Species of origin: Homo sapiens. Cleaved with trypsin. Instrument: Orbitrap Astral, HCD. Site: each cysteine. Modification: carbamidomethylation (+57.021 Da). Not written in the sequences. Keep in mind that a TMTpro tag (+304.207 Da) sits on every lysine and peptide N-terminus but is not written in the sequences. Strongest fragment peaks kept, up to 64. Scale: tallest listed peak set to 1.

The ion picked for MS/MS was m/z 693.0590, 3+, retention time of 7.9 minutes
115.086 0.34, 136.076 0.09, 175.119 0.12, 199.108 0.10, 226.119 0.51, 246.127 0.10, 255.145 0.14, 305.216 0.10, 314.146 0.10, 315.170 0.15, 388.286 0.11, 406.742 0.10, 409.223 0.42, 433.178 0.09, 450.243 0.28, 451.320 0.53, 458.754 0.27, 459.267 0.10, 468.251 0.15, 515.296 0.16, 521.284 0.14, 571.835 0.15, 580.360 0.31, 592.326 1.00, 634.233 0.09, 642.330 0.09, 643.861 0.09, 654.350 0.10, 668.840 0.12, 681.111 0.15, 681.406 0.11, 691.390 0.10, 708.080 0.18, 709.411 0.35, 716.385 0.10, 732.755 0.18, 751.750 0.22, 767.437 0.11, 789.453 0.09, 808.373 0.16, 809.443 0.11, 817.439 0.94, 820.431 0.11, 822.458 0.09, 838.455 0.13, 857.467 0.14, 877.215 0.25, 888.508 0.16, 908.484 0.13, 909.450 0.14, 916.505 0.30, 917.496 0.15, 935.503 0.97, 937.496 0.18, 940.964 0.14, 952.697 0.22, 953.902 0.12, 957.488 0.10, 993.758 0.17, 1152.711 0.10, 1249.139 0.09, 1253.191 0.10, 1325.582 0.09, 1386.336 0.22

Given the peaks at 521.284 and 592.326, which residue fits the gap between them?
Observed 71.042, residue mass 71.037, matched to alanine (A).

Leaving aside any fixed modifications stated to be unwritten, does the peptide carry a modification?
Nope.

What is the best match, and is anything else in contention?
ESAPQVLLPEEEK, very strong

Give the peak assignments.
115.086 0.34 [none], 136.076 0.09 [none], 175.119 0.12 [none], 199.108 0.10 [none], 226.119 0.51 [internal PQ], 246.127 0.10 [none], 255.145 0.14 [none], 305.216 0.10 [cleaved tag], 314.146 0.10 [none], 315.170 0.15 [none], 388.286 0.11 [none], 406.742 0.10 [none], 409.223 0.42 [none], 433.178 0.09 [none], 450.243 0.28 [none], 451.320 0.53 [y1], 458.754 0.27 [none], 459.267 0.10 [none], 468.251 0.15 [y5++], 515.296 0.16 [none], 521.284 0.14 [b2], 571.835 0.15 [none], 580.360 0.31 [y2], 592.326 1.00 [b3], 634.233 0.09 [none], 642.330 0.09 [none], 643.861 0.09 [none], 654.350 0.10 [none], 668.840 0.12 [none], 681.111 0.15 [none], 681.406 0.11 [none], 691.390 0.10 [y3-H2O], 708.080 0.18 [none], 709.411 0.35 [y3], 716.385 0.10 [none], 732.755 0.18 [none], 751.750 0.22 [none], 767.437 0.11 [none], 789.453 0.09 [none], 808.373 0.16 [none], 809.443 0.11 [none], 817.439 0.94 [b5], 820.431 0.11 [y4-H2O], 822.458 0.09 [y12++], 838.455 0.13 [y4], 857.467 0.14 [none], 877.215 0.25 [none], 888.508 0.16 [a6], 908.484 0.13 [none], 909.450 0.14 [none], 916.505 0.30 [b6], 917.496 0.15 [y5-H2O], 935.503 0.97 [y5], 937.496 0.18 [none], 940.964 0.14 [none], 952.697 0.22 [none], 953.902 0.12 [none], 957.488 0.10 [none], 993.758 0.17 [none], 1152.711 0.10 [none], 1249.139 0.09 [none], 1253.191 0.10 [none], 1325.582 0.09 [none], 1386.336 0.22 [none]

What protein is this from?
Isoform 1 of Rho guanine nucleotide exchange factor 7 (ARHGEF7, Q14155-1), residues 559 to 571; number of other genes with the same peptide: 1.

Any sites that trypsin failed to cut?
None were missed.

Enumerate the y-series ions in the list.
y1, y2, y3, y4, y5 and y12.

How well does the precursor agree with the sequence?
Error in ppm: -2.3 (calculated m/z 693.0606).